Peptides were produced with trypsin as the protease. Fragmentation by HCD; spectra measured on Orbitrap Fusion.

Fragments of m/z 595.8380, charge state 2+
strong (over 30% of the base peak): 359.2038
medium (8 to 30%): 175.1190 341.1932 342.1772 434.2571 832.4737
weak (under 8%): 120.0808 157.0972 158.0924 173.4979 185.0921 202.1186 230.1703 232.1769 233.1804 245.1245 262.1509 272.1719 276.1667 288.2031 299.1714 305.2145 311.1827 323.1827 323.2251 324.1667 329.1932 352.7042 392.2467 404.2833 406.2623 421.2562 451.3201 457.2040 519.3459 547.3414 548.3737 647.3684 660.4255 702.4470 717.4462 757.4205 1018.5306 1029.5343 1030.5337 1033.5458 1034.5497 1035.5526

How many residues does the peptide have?
Residues: 8.

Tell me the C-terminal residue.
Arginine (R)

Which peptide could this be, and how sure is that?
(+304.21)-EILGDPSR [0.99]

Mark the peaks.
y3 at 359.20 | y1 at 175.12 | b5 at 832.47 | b1 at 434.26 | y3-17 at 342.18 | y3-18 at 341.19 | b2 at 547.34 | y2-17 at 245.12 | whole tag at 305.21 | a1 at 406.26 | internal PS at 185.09 | y7 at 757.42 | b3 at 660.43 | y1-17 at 158.09 | b4 at 717.45 | internal PS-28 at 157.10 | a2 at 519.35 | y4-17 at 457.20 | y2 at 262.15

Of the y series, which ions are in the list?
y1, y2, y3 and y7.

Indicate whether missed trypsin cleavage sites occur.
No, none.